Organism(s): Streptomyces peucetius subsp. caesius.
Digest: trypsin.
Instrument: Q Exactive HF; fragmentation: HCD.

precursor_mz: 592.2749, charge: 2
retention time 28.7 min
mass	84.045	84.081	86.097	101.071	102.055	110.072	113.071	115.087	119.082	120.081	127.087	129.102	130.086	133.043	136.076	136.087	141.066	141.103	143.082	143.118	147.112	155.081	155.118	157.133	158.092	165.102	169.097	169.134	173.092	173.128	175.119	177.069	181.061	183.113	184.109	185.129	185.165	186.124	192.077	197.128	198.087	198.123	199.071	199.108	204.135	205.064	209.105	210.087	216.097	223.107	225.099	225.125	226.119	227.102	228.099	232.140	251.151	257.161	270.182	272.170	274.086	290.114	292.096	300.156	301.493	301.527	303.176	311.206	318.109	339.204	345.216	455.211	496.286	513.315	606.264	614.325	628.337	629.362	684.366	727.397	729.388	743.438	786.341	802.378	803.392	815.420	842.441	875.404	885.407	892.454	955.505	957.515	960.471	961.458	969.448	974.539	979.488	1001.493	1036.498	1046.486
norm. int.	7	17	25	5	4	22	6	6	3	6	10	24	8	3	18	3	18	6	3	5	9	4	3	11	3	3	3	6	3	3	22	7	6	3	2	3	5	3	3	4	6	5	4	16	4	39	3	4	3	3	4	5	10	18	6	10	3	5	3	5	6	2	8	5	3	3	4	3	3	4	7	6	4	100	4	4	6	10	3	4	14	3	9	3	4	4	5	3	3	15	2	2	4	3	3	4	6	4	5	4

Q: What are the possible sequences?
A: M[Oxidation]GSYTDPAGIR, probability 0.99

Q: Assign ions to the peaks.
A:
| m/z | ion |
|---|---|
| 513.315 | y5 |
| 205.064 | b2 |
| 86.097 | imm L/I |
| 175.119 | y1 |
| 136.076 | imm Y |
| 141.066 | b2-CH4SO |
| 892.454 | y8 |
| 729.388 | y7 |
| 226.119 | internal PAG |
| 292.096 | b3 |
| 177.069 | a2 |
| 274.086 | b3-H2O |
| 628.337 | y6 |
| 228.099 | b3-CH4SO |
| 979.488 | y9 |
| 1036.498 | y10 |
| 257.161 | y5++ |
| 339.204 | internal PAGI |
| 496.286 | y5-NH3 |
| 158.092 | y1-NH3 |

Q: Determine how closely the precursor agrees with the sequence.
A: Calculated m/z 592.2742 implies an error of +1.1 ppm.

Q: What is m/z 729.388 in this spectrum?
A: m/z 729.388 represents y7, namely the last 7 residues (TDPAGIR), charge 1+.